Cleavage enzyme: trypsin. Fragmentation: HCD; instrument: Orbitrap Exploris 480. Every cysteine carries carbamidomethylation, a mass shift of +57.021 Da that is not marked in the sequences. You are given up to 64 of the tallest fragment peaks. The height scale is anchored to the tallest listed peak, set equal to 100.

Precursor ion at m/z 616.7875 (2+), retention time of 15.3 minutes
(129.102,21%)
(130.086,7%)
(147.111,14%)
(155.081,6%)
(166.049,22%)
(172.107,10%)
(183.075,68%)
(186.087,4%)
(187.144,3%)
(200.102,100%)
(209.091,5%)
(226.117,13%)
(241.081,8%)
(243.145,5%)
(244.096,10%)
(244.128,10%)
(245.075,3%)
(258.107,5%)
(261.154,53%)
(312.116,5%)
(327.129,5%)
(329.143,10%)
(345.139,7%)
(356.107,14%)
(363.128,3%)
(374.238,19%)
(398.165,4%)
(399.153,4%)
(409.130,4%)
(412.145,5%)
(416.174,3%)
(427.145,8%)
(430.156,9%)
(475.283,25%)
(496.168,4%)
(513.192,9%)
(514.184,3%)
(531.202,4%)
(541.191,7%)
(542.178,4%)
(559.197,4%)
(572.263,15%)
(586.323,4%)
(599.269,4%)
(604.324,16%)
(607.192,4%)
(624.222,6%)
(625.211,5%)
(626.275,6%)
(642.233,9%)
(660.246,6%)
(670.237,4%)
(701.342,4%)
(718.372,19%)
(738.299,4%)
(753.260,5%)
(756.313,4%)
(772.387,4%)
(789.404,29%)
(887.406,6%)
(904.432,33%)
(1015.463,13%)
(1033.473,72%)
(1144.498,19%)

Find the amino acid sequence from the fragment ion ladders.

From precursor m/z 616.7875 and charge 2+, the neutral mass comes to 1231.560 Da.

The y series goes from the C-terminus, and its starting value is water plus a proton (19.018):
y1 147.111: +128.093 = K
y2 261.154: +114.043 = N
y3 374.238: +113.084 = L/I
y4 475.283: +101.045 = T
y5 604.324: +129.041 = E
y6 718.372: +114.048 = N
y7 789.404: +71.032 = A
y8 904.432: +115.028 = D
y9 1033.473: +129.041 = E
Going from the last y ion to the whole peptide (MH+): 199.09 = perhaps A + Q (order unknown)

b ions, from the N-terminus, starting at a proton (1.007):
b2 200.102: +199.095 = perhaps A + Q (order unknown)
b3 329.143: +129.041 = E

That gives [199.095 Da]EDANETLNK; these steps do not settle the rest. L = Leu or Ile.

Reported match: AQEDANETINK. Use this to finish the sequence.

The gap of 199.095 is AQ, calculated 199.096.
Total: 1231.568 Da calculated, 1231.560 Da from the precursor.

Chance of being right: 99%
Annotation: y1 = 147.111 | y2 = 261.154 | y3 = 374.238 | y4 = 475.283 | y5 = 604.324 | y6 = 718.372 | y7 = 789.404 | y8 = 904.432 | y9 = 1033.473 | b2 = 200.102 | b3 = 329.143 | y1-H2O = 129.102 | y1-NH3 = 130.086 | y2-H2O = 243.145 | y2-NH3 = 244.128 | y5-H2O = 586.323 | y6-NH3 = 701.342 | y7-NH3 = 772.387 | y8-NH3 = 887.406 | y9-H2O = 1015.463 | y10-NH3 = 1144.498 | y10-H2O++ = 572.263 | b2-NH3 = 183.075 | b3-NH3 = 312.116 | b4-NH3 = 427.145 | a2 = 172.107 | internal AN = 186.087 | internal ED = 245.075 | internal QE = 258.107 | internal NET-H2O = 327.129 | internal NET = 345.139 | internal ANET = 416.174 | internal EDAN = 430.156